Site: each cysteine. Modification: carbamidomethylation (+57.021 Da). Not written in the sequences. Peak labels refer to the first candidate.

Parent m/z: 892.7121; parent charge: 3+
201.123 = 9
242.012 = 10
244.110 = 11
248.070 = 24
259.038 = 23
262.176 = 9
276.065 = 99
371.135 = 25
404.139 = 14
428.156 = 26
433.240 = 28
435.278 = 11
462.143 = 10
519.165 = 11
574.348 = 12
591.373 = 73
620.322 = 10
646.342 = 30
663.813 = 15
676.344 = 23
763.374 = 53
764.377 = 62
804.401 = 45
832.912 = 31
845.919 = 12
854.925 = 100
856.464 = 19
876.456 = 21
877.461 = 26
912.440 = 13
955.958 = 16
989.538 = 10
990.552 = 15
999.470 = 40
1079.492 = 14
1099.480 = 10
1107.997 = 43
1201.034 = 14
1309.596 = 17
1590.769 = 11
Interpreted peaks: y4 591.373, y11²⁺ 663.813, y14²⁺ 804.401, y15²⁺ 854.925, y16²⁺ 912.440, y17²⁺ 955.958, y18²⁺ 999.470, y19²⁺ 1079.492, y20²⁺ 1107.997, y21²⁺ 1201.034, b2 276.065, b3 462.143, b4 519.165, y4-NH3 574.348, y11-NH3 1309.596, y14-NH3 1590.769, y15-H2O²⁺ 845.919, y20-NH3²⁺ 1099.480, a2 248.070, int. LS 201.123, int. WG 244.110, int. CWG 404.139
Possible peptides: {"DCWGCSSDTPALSTCSNADIFRR": "90%"}
PTMs: only the fixed ones
Error: -0.7 ppm
Bonds covered: 10 of 22
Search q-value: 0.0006
Protein: Cytoplasmic polyadenylation element-binding protein 1-B (cpeb1-b, Q52KN7)
Organism: Xenopus laevis
Order not shown by the fragments: D1-C2, P10-L12, S13-D19, I20-R23

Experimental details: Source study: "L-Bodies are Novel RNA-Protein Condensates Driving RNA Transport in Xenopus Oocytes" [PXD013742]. Material from Xenopus laevis was analysed. The sample: material: oocyte lysate, cross-linked, size-exclusion void-volume fractions; time: stage II oocyte. The sample was digested using trypsin. The peptides were measured on Q Exactive.